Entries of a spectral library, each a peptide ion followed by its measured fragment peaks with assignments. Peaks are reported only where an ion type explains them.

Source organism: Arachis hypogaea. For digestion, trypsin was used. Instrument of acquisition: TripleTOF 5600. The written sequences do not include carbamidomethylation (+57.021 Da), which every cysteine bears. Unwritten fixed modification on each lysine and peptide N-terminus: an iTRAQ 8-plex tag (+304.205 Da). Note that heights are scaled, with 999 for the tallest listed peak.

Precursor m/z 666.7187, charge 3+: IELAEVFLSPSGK
<peaks>
300.155  40 [int(AEV)];
305.211  224 [tag ion];
314.171  57 [int(ELA)];
390.230  50 [y(5)(2+)];
390.305  74 [a(1)];
418.298  534 [b(1)];
443.214  43 [int(ELAE)];
451.315  153 [y(1)];
508.334  483 [y(2)];
519.337  78 [a(2)];
547.338  999 [b(2)];
577.350  80 [y(3)-18];
595.363  560 [y(3)];
632.431  90 [a(3)];
660.422  697 [b(3)];
692.423  230 [y(4)];
731.462  110 [b(4)];
779.442  293 [y(5)];
860.498  105 [b(5)];
959.570  79 [b(6)];
1106.643  88 [b(7)];
1219.724  53 [b(8)]
</peaks>
How sure: almost certain, 99%

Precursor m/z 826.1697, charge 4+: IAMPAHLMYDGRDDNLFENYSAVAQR
<peaks>
104.055  62 [imm(M)];
110.073  640 [imm(H)];
175.120  133 [y(1)];
251.147  64 [int(HL)];
286.154  62 [y(2)-17];
305.209  145 [tag ion];
357.192  86 [y(3)-17];
374.212  102 [y(3)];
390.309  69 [a(1)];
418.297  558 [b(1)];
473.278  111 [y(4)];
489.327  619 [b(2)];
544.319  190 [y(5)];
592.370  93 [a(3)];
620.370  641 [b(3)];
631.352  319 [y(6)];
668.992  74 [b(15)(3+)];
717.439  59 [b(4)];
760.465  131 [a(5)];
788.460  999 [b(5)];
794.420  285 [y(7)];
897.524  200 [a(6)];
908.474  196 [y(8)];
925.524  460 [b(6)];
985.467  50 [y(17)(2+)];
1002.992  59 [b(15)(2+)];
1019.501  52 [y(9)-18];
1037.494  183 [y(9)];
1038.602  225 [b(7)];
1124.007  71 [y(19)-17(2+)];
1132.496  297 [y(19)(2+)];
1169.654  83 [b(8)];
1184.543  67 [y(10)];
1189.063  200 [y(20)(2+)];
1257.553  67 [y(21)(2+)];
1411.684  105 [y(12)];
1447.717  50 [b(10)];
1651.297  244 [precursor(2+)];
1854.875  292 [y(16)];
1987.920  59 [b(15)-17];
2118.015  107 [b(16)];
2132.938  195 [y(18)];
2265.094  124 [b(17)];
2360.047  64 [y(20)-17];
2394.123  138 [b(18)];
2508.177  105 [b(19)];
2585.204  82 [y(22)]
</peaks>
How sure: almost certain, 99%

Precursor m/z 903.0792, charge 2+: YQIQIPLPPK
<peaks>
305.214  61 [tag ion];
451.315  546 [y(1)];
468.273  353 [b(1)];
568.332  61 [a(2)];
596.340  300 [b(2)];
645.429  999 [y(3)];
681.424  84 [a(3)];
709.412  358 [b(3)];
809.477  68 [a(4)];
837.468  462 [b(4)];
855.559  630 [y(5)];
894.542  92 [precursor-17(2+)];
933.545  76 [b(5)-17];
950.558  483 [b(5)];
968.642  114 [y(6)];
1096.684  78 [y(7)];
1160.706  253 [b(7)];
1209.795  92 [y(8)]
</peaks>
How sure: almost certain, 99%